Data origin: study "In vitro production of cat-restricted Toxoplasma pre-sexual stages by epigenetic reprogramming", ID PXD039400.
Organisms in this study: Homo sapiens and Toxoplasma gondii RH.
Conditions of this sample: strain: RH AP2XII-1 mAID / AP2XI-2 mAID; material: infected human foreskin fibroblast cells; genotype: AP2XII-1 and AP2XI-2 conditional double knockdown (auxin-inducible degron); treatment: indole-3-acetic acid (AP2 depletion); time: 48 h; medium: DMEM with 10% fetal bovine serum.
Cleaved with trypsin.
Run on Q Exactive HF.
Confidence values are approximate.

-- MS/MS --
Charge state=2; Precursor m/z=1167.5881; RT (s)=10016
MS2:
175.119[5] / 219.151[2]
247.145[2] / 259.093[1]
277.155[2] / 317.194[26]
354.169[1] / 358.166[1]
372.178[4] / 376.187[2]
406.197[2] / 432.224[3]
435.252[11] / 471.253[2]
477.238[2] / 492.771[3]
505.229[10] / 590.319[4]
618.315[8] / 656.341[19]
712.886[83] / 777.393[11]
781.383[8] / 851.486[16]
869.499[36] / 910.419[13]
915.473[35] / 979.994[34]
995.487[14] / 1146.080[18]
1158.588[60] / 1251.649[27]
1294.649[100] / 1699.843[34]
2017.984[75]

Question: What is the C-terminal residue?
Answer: It is arginine (R).

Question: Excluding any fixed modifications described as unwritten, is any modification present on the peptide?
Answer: Modifications to report: none.

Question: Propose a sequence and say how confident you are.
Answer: FVEELYELPTEDRPLADAAR
Reliability: 0.99

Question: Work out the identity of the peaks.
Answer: 175.12 = y1; 317.19 = y3; 432.22 = y4; 869.50 = y8; 656.34 = y12^2; 712.89 = y13^2; 777.39 = y14^2; 915.47 = y16^2; 979.99 = y17^2; 247.15 = b2; 376.19 = b3; 505.23 = b4; 618.32 = b5; 781.38 = b6; 910.42 = b7; 2017.98 = b17; 851.49 = y8-H2O; 1294.65 = y12-NH3; 1699.84 = y15-NH3; 219.15 = a2; 477.24 = a4; 590.32 = a5; 1158.59 = p-H2O^2; 259.09 = int(EE); 277.16 = int(LY); 354.17 = int(EEL-H2O); 372.18 = int(EEL); 406.20 = int(ELY)